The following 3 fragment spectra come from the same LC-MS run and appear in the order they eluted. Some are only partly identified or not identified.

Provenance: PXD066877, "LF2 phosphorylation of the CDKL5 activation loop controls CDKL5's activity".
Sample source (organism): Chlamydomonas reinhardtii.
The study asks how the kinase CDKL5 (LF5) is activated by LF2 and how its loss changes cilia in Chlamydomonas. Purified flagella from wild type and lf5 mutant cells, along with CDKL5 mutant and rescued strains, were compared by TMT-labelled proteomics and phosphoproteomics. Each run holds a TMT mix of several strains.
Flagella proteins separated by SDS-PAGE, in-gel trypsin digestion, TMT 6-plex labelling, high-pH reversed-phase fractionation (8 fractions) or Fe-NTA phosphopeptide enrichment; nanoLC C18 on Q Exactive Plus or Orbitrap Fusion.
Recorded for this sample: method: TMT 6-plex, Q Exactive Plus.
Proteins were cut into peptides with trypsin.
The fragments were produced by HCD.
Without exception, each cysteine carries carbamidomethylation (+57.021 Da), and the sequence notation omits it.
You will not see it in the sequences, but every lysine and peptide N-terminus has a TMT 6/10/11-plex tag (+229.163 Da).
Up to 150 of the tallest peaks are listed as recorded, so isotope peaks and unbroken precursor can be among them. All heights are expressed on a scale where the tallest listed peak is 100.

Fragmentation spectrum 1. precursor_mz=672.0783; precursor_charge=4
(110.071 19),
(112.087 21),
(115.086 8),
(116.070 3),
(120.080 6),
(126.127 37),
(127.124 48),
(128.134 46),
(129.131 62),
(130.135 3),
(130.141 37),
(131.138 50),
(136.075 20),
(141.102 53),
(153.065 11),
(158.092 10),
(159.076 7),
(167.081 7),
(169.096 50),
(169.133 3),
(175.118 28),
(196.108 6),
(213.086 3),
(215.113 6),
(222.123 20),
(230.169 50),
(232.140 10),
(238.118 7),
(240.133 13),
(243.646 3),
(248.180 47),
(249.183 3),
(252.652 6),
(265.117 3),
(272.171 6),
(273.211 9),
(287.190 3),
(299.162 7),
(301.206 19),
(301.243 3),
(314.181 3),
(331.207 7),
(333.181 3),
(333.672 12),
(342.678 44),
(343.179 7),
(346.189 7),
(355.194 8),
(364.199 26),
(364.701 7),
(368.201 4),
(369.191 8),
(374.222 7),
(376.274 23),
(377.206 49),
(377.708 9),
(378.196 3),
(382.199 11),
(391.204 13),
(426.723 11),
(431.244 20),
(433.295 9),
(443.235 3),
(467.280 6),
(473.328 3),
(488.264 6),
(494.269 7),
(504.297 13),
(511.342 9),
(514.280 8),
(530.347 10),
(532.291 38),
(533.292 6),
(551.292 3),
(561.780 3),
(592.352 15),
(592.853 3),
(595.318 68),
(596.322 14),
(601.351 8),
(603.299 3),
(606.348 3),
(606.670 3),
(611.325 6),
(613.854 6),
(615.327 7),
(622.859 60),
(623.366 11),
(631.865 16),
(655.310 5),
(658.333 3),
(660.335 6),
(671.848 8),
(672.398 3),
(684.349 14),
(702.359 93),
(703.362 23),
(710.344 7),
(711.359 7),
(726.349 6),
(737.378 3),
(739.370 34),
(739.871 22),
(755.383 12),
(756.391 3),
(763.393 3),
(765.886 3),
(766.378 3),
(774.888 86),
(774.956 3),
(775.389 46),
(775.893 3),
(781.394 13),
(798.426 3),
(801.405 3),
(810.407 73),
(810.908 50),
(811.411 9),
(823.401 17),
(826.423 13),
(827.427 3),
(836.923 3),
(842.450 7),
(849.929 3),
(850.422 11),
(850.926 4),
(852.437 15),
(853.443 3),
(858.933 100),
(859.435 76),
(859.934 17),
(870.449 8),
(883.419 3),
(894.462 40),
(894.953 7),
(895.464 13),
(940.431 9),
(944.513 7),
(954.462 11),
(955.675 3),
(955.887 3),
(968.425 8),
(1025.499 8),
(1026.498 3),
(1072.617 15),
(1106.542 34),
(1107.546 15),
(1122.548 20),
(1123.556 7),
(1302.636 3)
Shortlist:
1. GSGTTS(+79.97)PAPAAGTGRPDLADTYVGR picked at isotope +1, strong, 85%
2. GSGTT(+79.97)SPAPAAGTGRPDLADTYVGR picked at isotope +1, very weak, 15%
Theoretical neutral mass: 2683.2806 Da; Intensity explained: 64%
Assignments for the first candidate: 112.087 -> imm R-NH3; 126.127 -> tag reporter; 127.124 -> tag reporter; 128.134 -> tag reporter; 129.131 -> tag reporter; 130.135 -> tag reporter; 130.141 -> tag reporter; 131.138 -> tag reporter; 136.075 -> imm Y; 141.102 -> int PA-CO; 158.092 -> y1-NH3; 159.076 -> int GT; 169.096 -> int PA; 175.118 -> y1; 213.086 -> int PD; 215.113 -> y2-NH3; 230.169 -> tag ion; 232.140 -> y2; 240.133 -> int APA; 265.117 -> int TY; 287.190 -> b1; 314.181 -> y3-NH3; 331.207 -> y3; 374.222 -> b2; 431.244 -> b3; 494.269 -> y4; 504.297 -> a4; 514.280 -> b4-H2O; 532.291 -> b4; 533.292 -> b4 M+1; 595.318 -> y5; 596.322 -> y5 M+1; 615.327 -> b5-H2O; 660.335 -> y12++; 702.359 -> b6-H3PO4; 703.362 -> b6-H3PO4 M+1; 710.344 -> y6; 739.370 -> y14++; 739.871 -> y14++ M+1; 765.886 -> y15-H2O++; 766.378 -> y15-NH3++; 774.888 -> y15++; 775.389 -> y15++ M+1; 775.893 -> y15++ M+2; 801.405 -> y16-H2O++; 810.407 -> y16++; 810.908 -> y16++ M+1; 811.411 -> y16++ M+2; 849.929 -> y17-H2O++; 850.422 -> y17-NH3++; 850.926 -> y17-NH3++ M+1; 858.933 -> y17++; 859.435 -> y17++ M+1; 859.934 -> y17++ M+2; 870.449 -> b8-H3PO4; 894.462 -> y8; 895.464 -> y8 M+1; 940.431 -> a8; 968.425 -> b8; 1106.542 -> y10; 1107.546 -> y10 M+1; 1302.636 -> y12-NH3

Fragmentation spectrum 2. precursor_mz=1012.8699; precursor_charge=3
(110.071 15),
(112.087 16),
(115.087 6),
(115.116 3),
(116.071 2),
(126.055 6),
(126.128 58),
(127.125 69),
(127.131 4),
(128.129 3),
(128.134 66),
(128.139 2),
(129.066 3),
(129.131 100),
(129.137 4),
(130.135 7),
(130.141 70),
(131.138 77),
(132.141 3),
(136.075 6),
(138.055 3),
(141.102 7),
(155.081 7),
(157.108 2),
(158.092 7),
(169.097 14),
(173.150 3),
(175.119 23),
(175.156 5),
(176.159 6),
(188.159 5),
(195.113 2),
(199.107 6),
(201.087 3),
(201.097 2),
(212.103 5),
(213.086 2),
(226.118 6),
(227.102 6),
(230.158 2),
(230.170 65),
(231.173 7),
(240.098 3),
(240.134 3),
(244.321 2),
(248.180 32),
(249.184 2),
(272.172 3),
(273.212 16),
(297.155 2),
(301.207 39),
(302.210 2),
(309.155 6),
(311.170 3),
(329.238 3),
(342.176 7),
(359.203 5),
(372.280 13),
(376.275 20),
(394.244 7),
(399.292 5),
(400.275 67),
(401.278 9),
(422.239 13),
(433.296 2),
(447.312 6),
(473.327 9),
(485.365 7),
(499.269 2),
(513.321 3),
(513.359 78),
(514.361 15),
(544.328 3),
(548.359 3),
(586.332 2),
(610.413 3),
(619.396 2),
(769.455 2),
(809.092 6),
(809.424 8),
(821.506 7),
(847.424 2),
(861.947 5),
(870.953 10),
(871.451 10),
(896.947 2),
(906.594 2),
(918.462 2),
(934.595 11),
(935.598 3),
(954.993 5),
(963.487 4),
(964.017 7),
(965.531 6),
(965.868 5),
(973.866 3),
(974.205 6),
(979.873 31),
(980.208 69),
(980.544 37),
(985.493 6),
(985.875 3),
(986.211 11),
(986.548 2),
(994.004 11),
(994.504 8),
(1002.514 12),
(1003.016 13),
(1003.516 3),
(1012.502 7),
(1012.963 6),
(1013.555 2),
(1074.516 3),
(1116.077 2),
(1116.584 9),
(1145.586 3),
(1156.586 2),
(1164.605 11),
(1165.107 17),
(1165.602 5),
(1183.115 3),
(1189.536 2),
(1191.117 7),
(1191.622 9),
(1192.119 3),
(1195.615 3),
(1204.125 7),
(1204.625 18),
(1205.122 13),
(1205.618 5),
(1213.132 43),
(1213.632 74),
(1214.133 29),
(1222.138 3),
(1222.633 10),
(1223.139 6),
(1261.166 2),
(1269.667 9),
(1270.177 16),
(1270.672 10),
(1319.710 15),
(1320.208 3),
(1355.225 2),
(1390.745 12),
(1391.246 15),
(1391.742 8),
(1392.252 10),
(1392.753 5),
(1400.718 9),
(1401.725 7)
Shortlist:
1. AVLPPGGLPPS(+79.97)PSRPGTGAVATGAATSPSR picked at isotope +1, moderate, 80%
2. AVLPPGGLPPSPS(+79.97)RPGTGAVATGAATSPSR picked at isotope +1, very weak, 10%
Assignments for the first candidate: 112.087 -> imm R-NH3; 126.128 -> tag reporter; 127.125 -> tag reporter; 127.131 -> tag reporter; 128.129 -> tag reporter; 128.134 -> tag reporter; 128.139 -> tag reporter; 129.131 -> tag reporter; 129.137 -> tag reporter; 130.135 -> tag reporter; 130.141 -> tag reporter; 131.138 -> tag reporter; 132.141 -> tag reporter M+1; 157.108 -> y1-H2O; 158.092 -> y1-NH3; 175.119 -> y1; 212.103 -> int PGG; 230.170 -> tag ion; 231.173 -> tag ion M+1; 273.212 -> a1; 301.207 -> b1; 302.210 -> b1 M+1; 309.155 -> int PPGG; 342.176 -> y3-NH3; 359.203 -> y3; 372.280 -> a2; 400.275 -> b2; 401.278 -> b2 M+1; 422.239 -> int PPGGL; 485.365 -> a3; 513.359 -> b3; 514.361 -> b3 M+1; 610.413 -> b4; 769.455 -> b14-H3PO4++; 821.506 -> b7; 847.424 -> y9; 861.947 -> y19-H2O++; 870.953 -> y19++; 871.451 -> y19++ M+1; 906.594 -> a8; 918.462 -> y10; 934.595 -> b8; 935.598 -> b8 M+1; 979.873 -> parent-H3PO4+++; 980.208 -> parent-H3PO4+++ M+1; 980.544 -> parent-H3PO4+++ M+2; 1002.514 -> y22-H3PO4++; 1003.016 -> y22-H3PO4++ M+1; 1003.516 -> y22-H3PO4++ M+2; 1116.077 -> y25-H3PO4++; 1116.584 -> y25-H3PO4++ M+1; 1145.586 -> y13; 1164.605 -> y26-H3PO4++; 1165.107 -> y26-H3PO4++ M+1; 1165.602 -> y26-H3PO4++ M+2; 1213.132 -> y27-H3PO4++; 1213.632 -> y27-H3PO4++ M+1; 1214.133 -> y27-H3PO4++ M+2; 1269.667 -> y28-H3PO4++; 1270.177 -> y28-H3PO4++ M+1; 1270.672 -> y28-H3PO4++ M+2; 1400.718 -> y16; 1401.725 -> y16 M+1

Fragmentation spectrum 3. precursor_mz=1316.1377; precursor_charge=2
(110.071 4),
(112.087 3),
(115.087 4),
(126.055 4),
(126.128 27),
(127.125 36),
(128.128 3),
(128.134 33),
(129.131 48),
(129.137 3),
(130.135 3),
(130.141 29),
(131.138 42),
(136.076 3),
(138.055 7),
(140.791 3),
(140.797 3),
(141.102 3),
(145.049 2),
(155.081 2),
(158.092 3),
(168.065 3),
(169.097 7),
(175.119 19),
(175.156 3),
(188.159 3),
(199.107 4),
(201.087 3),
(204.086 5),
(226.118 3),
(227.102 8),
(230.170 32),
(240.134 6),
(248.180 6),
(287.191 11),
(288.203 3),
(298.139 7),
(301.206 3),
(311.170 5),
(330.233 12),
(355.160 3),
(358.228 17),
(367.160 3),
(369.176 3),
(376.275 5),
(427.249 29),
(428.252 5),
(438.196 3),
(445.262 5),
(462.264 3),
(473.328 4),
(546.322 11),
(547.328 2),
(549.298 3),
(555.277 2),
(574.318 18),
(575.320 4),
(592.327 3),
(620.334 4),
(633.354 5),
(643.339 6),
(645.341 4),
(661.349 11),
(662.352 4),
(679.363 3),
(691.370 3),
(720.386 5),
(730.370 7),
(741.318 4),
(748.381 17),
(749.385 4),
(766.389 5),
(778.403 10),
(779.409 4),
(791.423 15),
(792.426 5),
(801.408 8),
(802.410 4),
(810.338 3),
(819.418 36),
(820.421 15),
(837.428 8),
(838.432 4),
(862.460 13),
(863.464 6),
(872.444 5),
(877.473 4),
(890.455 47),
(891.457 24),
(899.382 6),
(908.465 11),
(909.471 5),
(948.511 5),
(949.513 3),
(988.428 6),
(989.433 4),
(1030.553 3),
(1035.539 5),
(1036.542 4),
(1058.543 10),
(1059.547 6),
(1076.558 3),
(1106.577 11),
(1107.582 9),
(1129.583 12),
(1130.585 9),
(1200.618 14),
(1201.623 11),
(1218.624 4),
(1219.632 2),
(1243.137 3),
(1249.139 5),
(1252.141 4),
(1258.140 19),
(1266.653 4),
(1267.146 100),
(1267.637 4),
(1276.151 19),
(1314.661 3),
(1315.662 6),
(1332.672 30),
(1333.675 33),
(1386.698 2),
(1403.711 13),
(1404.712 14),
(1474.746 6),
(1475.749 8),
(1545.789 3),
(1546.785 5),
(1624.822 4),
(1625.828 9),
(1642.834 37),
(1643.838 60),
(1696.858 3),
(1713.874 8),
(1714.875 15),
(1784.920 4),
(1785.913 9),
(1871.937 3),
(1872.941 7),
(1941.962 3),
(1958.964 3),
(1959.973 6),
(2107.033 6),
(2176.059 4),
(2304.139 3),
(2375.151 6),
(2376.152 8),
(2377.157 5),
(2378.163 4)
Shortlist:
1. GASFS(+79.97)SAAPAAAPEASAVSAASSSLR picked at isotope +1, weak, 45%
2. GASFSS(+79.97)AAPAAAPEASAVSAASSSLR picked at isotope +1, weak, 40%
3. GAS(+79.97)FSSAAPAAAPEASAVSAASSSLR picked at isotope +1, very weak, 15%
Assignments for the first candidate: 112.087 -> imm R-NH3; 126.128 -> tag reporter; 127.125 -> tag reporter; 128.128 -> tag reporter; 128.134 -> tag reporter; 129.131 -> tag reporter; 129.137 -> tag reporter; 130.135 -> tag reporter; 130.141 -> tag reporter; 131.138 -> tag reporter; 141.102 -> int AP-CO; 158.092 -> y1-NH3; 169.097 -> int AP; 175.119 -> y1; 199.107 -> int PE-CO; 201.087 -> int EA; 227.102 -> int PE; 230.170 -> tag ion; 240.134 -> int AAP; 287.191 -> b1; 288.203 -> y2; 298.139 -> int APE; 311.170 -> int AAPA; 330.233 -> a2; 358.228 -> b2; 369.176 -> int AAPE; 427.249 -> b3-H2O; 428.252 -> b3-H2O M+1; 445.262 -> b3; 462.264 -> y4; 549.298 -> y5; 555.277 -> int PEASAV; 574.318 -> b4-H2O; 575.320 -> b4-H2O M+1; 592.327 -> b4; 620.334 -> y6; 661.349 -> b5-H3PO4; 662.352 -> b5-H3PO4 M+1; 691.370 -> y7; 741.318 -> b5-H2O; 748.381 -> b6-H3PO4; 749.385 -> b6-H3PO4 M+1; 778.403 -> y8; 779.409 -> y8 M+1; 819.418 -> b7-H3PO4; 820.421 -> b7-H3PO4 M+1; 877.473 -> y9; 890.455 -> b8-H3PO4; 891.457 -> b8-H3PO4 M+1; 899.382 -> b7-H2O; 948.511 -> y10; 949.513 -> y10 M+1; 988.428 -> b8; 989.433 -> b8 M+1; 1035.539 -> y11; 1036.542 -> y11 M+1; 1058.543 -> b10-H3PO4; 1059.547 -> b10-H3PO4 M+1; 1106.577 -> y12; 1107.582 -> y12 M+1; 1129.583 -> b11-H3PO4; 1130.585 -> b11-H3PO4 M+1; 1200.618 -> b12-H3PO4; 1201.623 -> b12-H3PO4 M+1; 1266.653 -> parent-H3PO4++; 1267.146 -> parent-H3PO4++ M+1; 1267.637 -> parent-H3PO4++ M+2; 1332.672 -> y14; 1333.675 -> y14 M+1; 1403.711 -> y15; 1404.712 -> y15 M+1; 1474.746 -> y16; 1475.749 -> y16 M+1; 1545.789 -> y17; 1546.785 -> y17 M+1; 1624.822 -> y18-H2O; 1625.828 -> y18-H2O M+1; 1642.834 -> y18; 1643.838 -> y18 M+1; 1696.858 -> y19-NH3; 1713.874 -> y19; 1714.875 -> y19 M+1; 1784.920 -> y20; 1785.913 -> y20 M+1; 1871.937 -> y21; 1872.941 -> y21 M+1